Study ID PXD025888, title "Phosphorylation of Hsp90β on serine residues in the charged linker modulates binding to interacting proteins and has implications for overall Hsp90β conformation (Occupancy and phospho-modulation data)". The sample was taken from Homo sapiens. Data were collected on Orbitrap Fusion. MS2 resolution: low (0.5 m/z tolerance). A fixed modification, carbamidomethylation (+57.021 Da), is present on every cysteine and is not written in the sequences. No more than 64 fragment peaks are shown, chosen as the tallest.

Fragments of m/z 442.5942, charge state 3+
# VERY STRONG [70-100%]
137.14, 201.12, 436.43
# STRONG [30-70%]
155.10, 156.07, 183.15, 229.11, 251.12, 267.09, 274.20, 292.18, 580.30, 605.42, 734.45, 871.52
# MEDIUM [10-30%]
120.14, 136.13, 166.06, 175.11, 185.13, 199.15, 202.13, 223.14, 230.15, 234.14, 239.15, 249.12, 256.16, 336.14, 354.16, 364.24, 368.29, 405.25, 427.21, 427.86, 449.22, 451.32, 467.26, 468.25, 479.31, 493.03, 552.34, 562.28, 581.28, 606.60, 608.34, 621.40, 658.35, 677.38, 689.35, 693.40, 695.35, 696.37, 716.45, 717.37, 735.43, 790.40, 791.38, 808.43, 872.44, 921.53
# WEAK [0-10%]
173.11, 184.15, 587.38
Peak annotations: [(137.14, "y1-H2O"), (155.10, "y1"), (201.12, "a2"), (229.11, "b2"), (274.20, "y2-H2O"), (292.18, "y2"), (405.25, "y3"), (436.43, "y7^2+"), (493.03, "y8^2+"), (605.42, "y5"), (606.60, "y5 13C"), (717.37, "y6-NH3"), (734.45, "y6"), (790.40, "b7-H2O"), (791.38, "b7-H2O 13C"), (808.43, "b7"), (871.52, "y7"), (872.44, "y7 13C"), (921.53, "b8")]
Proposed sequence: LDLIHESILHK[+8.0142]
Confidence in the match: 99%
PTMs: a heavy SILAC label on K11
Elemental formula: C54[13C]6H100N14[15N]2O17
Mass error: +1.0 ppm
Share of listed intensity explained: 45%
Taxon: Homo sapiens
Neutral mass: 1324.761 Da